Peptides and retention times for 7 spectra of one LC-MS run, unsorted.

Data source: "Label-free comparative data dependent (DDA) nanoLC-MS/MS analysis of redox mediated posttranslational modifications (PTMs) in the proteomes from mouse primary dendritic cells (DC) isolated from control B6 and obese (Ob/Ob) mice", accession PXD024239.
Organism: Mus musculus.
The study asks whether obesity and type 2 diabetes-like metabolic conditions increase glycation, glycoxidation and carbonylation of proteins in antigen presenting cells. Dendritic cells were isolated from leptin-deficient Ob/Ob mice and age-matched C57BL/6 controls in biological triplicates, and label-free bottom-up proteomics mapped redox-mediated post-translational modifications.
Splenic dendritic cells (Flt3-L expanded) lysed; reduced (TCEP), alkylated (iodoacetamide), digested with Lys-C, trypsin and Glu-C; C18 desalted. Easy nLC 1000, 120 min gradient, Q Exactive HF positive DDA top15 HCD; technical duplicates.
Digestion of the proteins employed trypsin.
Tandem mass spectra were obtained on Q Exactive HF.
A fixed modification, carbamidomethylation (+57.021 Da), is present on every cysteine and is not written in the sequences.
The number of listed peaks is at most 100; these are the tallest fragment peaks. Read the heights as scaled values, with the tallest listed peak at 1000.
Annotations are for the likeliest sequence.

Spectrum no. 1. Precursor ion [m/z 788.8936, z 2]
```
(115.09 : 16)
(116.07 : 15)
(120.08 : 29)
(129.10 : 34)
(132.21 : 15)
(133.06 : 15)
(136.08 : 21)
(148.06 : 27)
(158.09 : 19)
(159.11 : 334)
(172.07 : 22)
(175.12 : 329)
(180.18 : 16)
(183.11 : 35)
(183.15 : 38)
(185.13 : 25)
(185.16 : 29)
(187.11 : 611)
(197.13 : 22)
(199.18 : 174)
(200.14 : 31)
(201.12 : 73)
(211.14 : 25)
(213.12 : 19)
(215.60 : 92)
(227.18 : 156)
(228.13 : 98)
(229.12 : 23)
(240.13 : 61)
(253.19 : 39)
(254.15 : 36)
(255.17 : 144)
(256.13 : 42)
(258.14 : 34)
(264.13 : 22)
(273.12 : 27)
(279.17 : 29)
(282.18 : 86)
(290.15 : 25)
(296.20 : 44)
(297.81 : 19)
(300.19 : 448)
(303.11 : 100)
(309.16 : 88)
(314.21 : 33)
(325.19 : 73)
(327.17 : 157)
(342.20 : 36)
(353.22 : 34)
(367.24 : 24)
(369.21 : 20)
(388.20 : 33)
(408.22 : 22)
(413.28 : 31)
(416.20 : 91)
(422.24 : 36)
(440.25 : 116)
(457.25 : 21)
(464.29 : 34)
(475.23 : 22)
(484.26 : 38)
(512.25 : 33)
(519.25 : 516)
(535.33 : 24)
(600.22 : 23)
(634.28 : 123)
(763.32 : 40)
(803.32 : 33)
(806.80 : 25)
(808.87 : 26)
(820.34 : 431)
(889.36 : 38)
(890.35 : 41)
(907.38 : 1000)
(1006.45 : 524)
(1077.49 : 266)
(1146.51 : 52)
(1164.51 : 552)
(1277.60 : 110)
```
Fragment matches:
y1 175.12
y2 290.15
y4 519.25
y5 634.28
y6 763.32
y7 820.34
y8 907.38
y9 1006.45
y10 1077.49
y11 1164.51
y12 1277.60
b2 187.11
b3 300.19
b4 413.28
y1-NH3 158.09
y2-NH3 273.12
y7-NH3 803.32
y8-NH3 890.35
y11-H2O 1146.51
b3-H2O 282.18
a2 159.11
int(LS-H2O) 183.11
int(LL-CO) 199.18
int(LS) 201.12
int(LL) 227.18
int(SAV-H2O) 240.13
int(SAV) 258.14
int(LLS-H2O) 296.20
int(LLS) 314.21
Sequences that fit:
#1 SVLLSAVSGEDTQDR - 0.99
Recorded at 40.3 min

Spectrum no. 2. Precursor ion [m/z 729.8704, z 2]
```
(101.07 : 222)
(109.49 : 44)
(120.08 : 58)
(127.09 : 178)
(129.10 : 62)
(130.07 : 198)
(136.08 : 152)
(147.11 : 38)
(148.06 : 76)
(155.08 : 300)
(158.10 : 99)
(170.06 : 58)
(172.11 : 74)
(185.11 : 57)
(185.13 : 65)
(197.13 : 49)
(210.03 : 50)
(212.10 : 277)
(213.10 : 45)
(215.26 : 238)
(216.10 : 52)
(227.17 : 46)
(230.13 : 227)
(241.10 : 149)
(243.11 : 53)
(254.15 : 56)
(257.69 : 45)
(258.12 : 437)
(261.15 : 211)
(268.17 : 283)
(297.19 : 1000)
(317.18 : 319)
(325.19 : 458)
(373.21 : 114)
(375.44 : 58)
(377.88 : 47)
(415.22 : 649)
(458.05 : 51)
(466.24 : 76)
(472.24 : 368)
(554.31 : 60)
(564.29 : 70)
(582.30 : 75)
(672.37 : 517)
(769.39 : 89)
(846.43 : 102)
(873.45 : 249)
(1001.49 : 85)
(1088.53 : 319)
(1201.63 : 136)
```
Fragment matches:
y1 148.06
y6 672.37
y8 873.45
y9 1001.49
y10 1088.53
y11 1201.63
b2 258.12
y7-NH3 769.39
a2 230.13
Imm-Q 101.07
Sequences that fit:
#1 WALSQSNPSALRE - 0.99
Recorded at 41.7 min

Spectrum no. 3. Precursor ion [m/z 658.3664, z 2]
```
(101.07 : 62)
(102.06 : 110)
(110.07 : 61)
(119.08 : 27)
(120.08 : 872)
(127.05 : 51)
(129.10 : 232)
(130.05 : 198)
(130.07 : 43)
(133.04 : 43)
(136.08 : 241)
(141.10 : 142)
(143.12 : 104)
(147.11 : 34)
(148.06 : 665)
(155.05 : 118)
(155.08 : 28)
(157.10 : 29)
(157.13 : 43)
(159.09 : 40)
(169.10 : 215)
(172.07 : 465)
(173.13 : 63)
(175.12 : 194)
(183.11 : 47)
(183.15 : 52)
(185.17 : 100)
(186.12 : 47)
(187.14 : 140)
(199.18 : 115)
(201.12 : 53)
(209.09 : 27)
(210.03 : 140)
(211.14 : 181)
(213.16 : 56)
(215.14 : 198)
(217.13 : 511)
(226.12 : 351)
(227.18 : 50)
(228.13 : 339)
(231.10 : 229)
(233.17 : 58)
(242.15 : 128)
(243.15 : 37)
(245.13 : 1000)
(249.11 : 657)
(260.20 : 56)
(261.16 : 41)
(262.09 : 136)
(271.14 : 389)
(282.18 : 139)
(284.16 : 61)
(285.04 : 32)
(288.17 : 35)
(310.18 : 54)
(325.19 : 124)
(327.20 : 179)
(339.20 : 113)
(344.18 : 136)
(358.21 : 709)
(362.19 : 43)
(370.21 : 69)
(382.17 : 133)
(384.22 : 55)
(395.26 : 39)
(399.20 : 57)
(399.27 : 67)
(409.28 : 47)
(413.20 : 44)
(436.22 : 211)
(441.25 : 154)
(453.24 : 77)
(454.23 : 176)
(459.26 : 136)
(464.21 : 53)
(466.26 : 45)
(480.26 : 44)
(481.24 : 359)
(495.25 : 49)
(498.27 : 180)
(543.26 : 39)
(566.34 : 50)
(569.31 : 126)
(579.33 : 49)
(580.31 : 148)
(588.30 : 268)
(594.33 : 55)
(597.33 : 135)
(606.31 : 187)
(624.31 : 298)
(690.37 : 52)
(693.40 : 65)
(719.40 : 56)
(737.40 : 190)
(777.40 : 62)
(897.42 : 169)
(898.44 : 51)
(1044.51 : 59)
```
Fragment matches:
y1 148.06
y2 249.11
y3 362.19
y5 606.31
y6 719.40
b2 172.07
b3 271.14
b4 399.20
b5 498.27
b6 597.33
y1-H2O 130.05
y2-H2O 231.10
y3-H2O 344.18
y5-H2O 588.30
b2-NH3 155.05
b4-NH3 382.17
b5-H2O 480.26
b5-NH3 481.24
b6-H2O 579.33
b6-NH3 580.31
a3 243.15
int(VQV) 327.20
int(IPF) 358.21
int(VVIP) 409.28
int(NVQV) 441.25
int(PFLT) 459.26
Imm-Q 101.07
Imm-E 102.06
Imm-F 120.08
Sequences that fit:
#1 GNVQVVIPFLTE - 0.99
Recorded at 75.2 min

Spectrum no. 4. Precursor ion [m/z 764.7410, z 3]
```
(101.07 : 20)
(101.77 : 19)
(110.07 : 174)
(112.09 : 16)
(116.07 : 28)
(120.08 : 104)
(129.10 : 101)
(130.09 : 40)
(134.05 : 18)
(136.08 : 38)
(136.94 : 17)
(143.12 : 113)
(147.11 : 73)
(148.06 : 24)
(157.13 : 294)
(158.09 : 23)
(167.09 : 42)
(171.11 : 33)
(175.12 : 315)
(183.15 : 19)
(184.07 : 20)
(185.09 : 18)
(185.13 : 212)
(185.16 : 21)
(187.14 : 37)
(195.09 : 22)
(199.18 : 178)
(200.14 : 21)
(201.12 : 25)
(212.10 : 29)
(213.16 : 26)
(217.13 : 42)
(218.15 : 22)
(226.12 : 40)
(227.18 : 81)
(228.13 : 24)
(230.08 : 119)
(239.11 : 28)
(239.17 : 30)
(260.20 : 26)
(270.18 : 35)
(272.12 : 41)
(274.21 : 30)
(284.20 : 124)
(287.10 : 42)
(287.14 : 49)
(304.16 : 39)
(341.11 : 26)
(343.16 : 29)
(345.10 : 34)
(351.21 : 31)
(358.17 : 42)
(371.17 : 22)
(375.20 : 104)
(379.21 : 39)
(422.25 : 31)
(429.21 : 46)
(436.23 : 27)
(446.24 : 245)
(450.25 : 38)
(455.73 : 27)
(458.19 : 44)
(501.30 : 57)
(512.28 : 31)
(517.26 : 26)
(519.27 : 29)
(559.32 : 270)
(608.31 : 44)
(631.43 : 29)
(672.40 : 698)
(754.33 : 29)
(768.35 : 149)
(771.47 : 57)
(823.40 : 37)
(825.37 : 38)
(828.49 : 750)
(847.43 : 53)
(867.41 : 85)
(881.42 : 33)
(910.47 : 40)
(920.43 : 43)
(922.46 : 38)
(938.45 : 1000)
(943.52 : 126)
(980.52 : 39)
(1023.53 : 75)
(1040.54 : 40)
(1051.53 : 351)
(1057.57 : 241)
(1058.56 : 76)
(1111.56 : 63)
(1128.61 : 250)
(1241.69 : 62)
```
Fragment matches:
y1 175.12
y2 304.16
y3 375.20
y4 446.24
y5 559.32
y6 672.40
y7 771.47
y8 828.49
y9 943.52
y10 1057.57
y11 1128.61
y12 1241.69
b2 185.13
b4 379.21
b5 450.25
b7 608.31
b8 768.35
b9 881.42
b10 938.45
b11 1051.53
y1-NH3 158.09
y2-NH3 287.14
y3-NH3 358.17
y4-NH3 429.21
y10-NH3 1040.54
y11-NH3 1111.56
b10-H2O 920.43
b11-H2O^2 517.26
a2 157.13
a4 351.21
a5 422.25
int(IG-CO) 143.12
int(GH-CO) 167.09
int(IG) 171.11
int(VL-CO) 185.16
int(GH) 195.09
int(IL-CO) 199.18
int(VL) 213.16
int(IL) 227.18
int(ND) 230.08
int(GVL) 270.18
int(DGV) 272.12
int(LGI) 284.20
int(NDG) 287.10
Imm-H 110.07
Imm-R-NH3 112.09
Sequences that fit:
#1 AIGHAGTCLGILANDGVLLAAER - 0.99
Recorded at 62.0 min

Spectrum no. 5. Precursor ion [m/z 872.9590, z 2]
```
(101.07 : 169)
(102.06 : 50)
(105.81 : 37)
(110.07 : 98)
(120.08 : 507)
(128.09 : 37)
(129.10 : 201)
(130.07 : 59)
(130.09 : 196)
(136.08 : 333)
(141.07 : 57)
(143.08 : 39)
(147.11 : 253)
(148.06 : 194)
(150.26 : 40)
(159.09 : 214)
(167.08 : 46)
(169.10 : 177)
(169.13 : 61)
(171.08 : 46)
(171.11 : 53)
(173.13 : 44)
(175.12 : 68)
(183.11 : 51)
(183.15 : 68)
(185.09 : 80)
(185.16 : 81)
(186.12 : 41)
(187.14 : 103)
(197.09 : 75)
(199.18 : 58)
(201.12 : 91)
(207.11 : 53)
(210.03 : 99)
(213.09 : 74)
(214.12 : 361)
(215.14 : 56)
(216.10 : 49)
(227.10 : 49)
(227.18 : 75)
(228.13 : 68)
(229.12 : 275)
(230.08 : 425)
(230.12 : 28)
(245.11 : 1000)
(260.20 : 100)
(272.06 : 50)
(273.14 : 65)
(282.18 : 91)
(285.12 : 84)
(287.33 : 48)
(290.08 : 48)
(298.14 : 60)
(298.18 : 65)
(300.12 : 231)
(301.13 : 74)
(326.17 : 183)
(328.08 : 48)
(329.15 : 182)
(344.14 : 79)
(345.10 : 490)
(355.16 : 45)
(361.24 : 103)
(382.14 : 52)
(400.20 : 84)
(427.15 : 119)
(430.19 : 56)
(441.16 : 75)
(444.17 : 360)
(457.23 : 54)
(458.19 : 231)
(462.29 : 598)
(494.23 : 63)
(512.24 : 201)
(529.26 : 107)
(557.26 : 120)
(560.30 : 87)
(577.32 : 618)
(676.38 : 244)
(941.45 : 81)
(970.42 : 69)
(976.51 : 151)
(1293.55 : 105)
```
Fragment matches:
y1 147.11
y2 260.20
y3 361.24
y4 462.29
y5 577.32
y6 676.38
y8 976.51
b2 214.12
b3 329.15
b4 444.17
b5 557.26
y1-H2O 129.10
y1-NH3 130.09
y5-NH3 560.30
b2-NH3 197.09
b4-NH3 427.15
a2 186.12
a5 529.26
int(DDI) 344.14
int(NDD) 345.10
int(VNW) 400.20
int(DDII) 457.23
int(NDDI) 458.19
Imm-W 159.09
Sequences that fit:
#1 VNDDIIVNWVN[+0.9840]TTLK - 0.99
Recorded at 63.0 min

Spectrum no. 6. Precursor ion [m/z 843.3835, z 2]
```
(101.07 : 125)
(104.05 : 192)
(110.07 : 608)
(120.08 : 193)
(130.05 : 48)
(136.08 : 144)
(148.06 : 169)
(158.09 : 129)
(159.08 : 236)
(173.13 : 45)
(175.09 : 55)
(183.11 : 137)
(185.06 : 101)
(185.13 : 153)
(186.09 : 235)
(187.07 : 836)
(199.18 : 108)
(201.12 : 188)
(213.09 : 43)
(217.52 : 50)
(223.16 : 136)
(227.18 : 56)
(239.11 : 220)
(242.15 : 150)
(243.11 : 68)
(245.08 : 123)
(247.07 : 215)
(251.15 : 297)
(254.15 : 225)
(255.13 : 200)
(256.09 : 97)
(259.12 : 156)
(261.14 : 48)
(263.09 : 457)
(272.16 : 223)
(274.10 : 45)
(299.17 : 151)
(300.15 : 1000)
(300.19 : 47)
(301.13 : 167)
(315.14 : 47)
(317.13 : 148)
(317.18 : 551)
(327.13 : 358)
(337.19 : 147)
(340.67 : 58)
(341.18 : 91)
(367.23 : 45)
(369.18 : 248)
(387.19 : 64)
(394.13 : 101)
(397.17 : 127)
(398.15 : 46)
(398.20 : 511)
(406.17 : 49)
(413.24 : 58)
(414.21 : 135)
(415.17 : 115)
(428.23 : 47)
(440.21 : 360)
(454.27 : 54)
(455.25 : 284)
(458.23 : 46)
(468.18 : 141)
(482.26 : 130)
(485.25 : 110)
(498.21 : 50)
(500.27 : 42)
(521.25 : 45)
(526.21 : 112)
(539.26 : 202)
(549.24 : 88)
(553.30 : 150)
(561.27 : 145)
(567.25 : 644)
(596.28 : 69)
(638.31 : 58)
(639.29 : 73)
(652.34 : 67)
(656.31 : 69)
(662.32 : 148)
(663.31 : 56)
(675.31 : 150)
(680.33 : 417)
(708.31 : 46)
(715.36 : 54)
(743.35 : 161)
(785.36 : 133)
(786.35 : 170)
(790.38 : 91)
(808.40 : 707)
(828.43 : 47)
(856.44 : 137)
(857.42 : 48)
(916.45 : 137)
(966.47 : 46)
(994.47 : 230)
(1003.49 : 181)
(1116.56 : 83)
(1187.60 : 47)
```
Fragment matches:
y1 148.06
y2 263.09
y3 394.13
b2 239.11
b4 468.18
b5 567.25
b6 680.33
b7 808.40
b8 994.47
y1-H2O 130.05
y2-H2O 245.08
b5-H2O 549.24
b6-H2O 662.32
b6-NH3 663.31
b7-H2O 790.38
b11-NH3^2 638.31
a5 539.26
a6 652.34
int(LNA) 299.17
int(NAM) 317.13
int(WLN) 414.21
int(IQW) 428.23
int(WLNA) 485.25
Imm-Q 101.07
Imm-M 104.05
Imm-H 110.07
Sequences that fit:
#1 HTDNVIQWLNAMDE - 0.99
Recorded at 69.6 min

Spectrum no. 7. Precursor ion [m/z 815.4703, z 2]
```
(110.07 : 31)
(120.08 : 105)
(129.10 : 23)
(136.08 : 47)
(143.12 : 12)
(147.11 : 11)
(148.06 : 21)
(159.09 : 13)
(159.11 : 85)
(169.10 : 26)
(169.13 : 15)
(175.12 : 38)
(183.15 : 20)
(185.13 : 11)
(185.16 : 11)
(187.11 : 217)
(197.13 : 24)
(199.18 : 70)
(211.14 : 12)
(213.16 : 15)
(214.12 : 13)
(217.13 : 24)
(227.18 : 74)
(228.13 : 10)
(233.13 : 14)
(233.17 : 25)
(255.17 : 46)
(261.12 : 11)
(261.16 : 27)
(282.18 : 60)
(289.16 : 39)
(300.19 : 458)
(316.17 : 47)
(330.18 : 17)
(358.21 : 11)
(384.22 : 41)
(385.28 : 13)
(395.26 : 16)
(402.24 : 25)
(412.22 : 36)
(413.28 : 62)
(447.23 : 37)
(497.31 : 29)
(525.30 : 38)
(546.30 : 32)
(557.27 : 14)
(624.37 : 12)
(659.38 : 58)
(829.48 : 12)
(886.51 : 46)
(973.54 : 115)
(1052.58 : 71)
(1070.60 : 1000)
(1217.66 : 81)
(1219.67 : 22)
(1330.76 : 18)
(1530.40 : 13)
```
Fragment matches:
y1 175.12
y5 447.23
y6 546.30
y7 659.38
y9 829.48
y10 886.51
y11 973.54
y12 1070.60
y13 1217.66
b2 187.11
b3 300.19
b4 413.28
y12-H2O 1052.58
b2-H2O 169.10
b3-H2O 282.18
b4-H2O 395.26
a2 159.11
a4 385.28
int(VL-CO) 185.16
int(LL-CO) 199.18
int(VL) 213.16
int(LL) 227.18
int(GGL) 228.13
int(LF-CO) 233.17
int(LF) 261.16
int(LFP) 358.21
int(PSGGL) 412.22
int(PSGGLL) 525.30
Imm-F 120.08
Sequences that fit:
#1 SVLLFPSGGLLVSAGGR - 0.99
Recorded at 68.0 min